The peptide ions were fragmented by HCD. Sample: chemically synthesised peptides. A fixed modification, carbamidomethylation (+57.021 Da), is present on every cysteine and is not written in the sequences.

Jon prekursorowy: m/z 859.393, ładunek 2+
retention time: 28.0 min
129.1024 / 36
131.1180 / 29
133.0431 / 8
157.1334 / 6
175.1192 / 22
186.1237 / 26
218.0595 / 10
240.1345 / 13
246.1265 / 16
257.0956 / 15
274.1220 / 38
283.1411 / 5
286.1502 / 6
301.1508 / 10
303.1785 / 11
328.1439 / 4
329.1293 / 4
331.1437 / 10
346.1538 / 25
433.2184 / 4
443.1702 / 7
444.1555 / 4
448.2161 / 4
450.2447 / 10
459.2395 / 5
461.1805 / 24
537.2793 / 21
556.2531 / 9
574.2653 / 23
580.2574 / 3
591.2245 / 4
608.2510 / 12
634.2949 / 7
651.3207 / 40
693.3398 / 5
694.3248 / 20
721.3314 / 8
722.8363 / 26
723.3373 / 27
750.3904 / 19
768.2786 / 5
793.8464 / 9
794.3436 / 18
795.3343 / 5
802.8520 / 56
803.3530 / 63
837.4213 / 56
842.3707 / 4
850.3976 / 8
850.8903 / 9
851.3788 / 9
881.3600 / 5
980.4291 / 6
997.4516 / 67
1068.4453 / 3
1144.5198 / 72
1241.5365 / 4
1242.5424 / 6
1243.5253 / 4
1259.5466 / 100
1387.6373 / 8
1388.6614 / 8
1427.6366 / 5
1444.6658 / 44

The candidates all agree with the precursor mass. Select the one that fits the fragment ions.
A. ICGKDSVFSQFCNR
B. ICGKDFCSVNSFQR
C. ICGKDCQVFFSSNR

B - ICGKDFCSVNSFQR. Count the b and y ions that match: 12 for A, 21 for B and 12 for C.

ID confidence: confident, 99%
Ions assigned: 133.0431 [Imm-C(cam)], 175.1192 [y1], 186.1237 [internal GK], 218.0595 [internal CG], 246.1265 [a2], 274.1220 [b2], 286.1502 [y2-NH3], 301.1508 [internal GKD], 303.1785 [y2], 331.1437 [b3], 346.1538 [internal CGK], 433.2184 [y3-NH3], 448.2161 [internal GKDF], 450.2447 [y3], 459.2395 [b4], 461.1805 [internal CGKD], 537.2793 [y4], 556.2531 [b5-H2O], 574.2653 [b5], 634.2949 [y5-NH3], 651.3207 [y5], 693.3398 [a6], 694.3248 [y11^2], 721.3314 [b6], 722.8363 [y12^2], 723.3373 [y12^2 13C], 750.3904 [y6], 793.8464 [y13-H2O^2], 794.3436 [y13-NH3^2], 802.8520 [y13^2], 803.3530 [y13^2 13C], 837.4213 [y7], 881.3600 [b7], 980.4291 [y8-NH3], 997.4516 [y8], 1144.5198 [y9], 1241.5365 [y10-H2O], 1259.5466 [y10], 1387.6373 [y11], 1427.6366 [y12-NH3], 1444.6658 [y12]